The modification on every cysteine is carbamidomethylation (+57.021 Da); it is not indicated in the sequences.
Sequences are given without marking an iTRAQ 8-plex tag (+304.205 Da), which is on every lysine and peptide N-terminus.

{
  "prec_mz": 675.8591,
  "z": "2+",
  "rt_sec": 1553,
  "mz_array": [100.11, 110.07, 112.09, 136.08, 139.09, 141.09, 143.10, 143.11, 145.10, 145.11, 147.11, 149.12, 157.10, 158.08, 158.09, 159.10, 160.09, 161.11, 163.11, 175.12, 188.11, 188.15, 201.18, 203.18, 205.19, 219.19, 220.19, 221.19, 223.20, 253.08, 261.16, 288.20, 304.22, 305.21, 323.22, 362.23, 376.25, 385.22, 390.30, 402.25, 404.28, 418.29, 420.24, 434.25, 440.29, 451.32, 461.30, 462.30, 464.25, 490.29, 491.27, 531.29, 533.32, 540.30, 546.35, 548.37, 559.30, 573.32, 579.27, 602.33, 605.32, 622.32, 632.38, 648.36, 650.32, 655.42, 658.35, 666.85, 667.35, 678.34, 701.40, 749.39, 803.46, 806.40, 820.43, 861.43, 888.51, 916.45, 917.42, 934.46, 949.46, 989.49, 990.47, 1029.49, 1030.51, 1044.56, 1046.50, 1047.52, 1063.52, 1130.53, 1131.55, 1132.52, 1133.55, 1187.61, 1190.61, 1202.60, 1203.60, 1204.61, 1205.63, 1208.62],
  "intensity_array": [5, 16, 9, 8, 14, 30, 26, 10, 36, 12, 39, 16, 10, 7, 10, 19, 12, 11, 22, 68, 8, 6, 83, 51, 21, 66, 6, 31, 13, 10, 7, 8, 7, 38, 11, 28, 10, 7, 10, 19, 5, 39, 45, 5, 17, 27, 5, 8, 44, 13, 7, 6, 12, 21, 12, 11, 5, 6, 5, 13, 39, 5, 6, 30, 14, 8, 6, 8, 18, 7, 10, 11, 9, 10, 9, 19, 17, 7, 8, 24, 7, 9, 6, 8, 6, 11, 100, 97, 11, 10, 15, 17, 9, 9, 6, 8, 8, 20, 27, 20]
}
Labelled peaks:
y1 +R	175.12
y2 +L	288.20
y3 +N	402.25
y4 +E	531.29
y5 +A	602.33
y6 +V	701.40
y7 +C	861.43
y8 +Q	989.49
b1 +G	362.23
b2 +Q	490.29
b3 +C	650.32
b4 +V	749.39
b5 +A	820.43
b6 +E	949.46
b7 +N	1063.52
y1-NH3	158.09
y3-NH3	385.22
b7-NH3	1046.50
a2	462.30
precursor-H2O^2	666.85
precursor-NH3^2	667.35
imm(R-NH3)	112.09
Peptide matches:
1) GQCVAENLR, 0.99
Monoisotopic mass: 1349.7028 Da
Error: +0.6 ppm
Matched intensity: 23%
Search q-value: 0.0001
Peptide ends: one end was not made by the enzyme
Order taken from the database: none

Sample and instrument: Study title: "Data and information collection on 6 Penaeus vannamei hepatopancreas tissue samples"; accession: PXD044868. Taxon: Penaeus vannamei. Sample conditions: material: hepatopancreas; treatment: white spot syndrome virus infection; time: 12 h post infection. Proteins were cut into peptides with trypsin. Acquisition instrument: Q Exactive HF.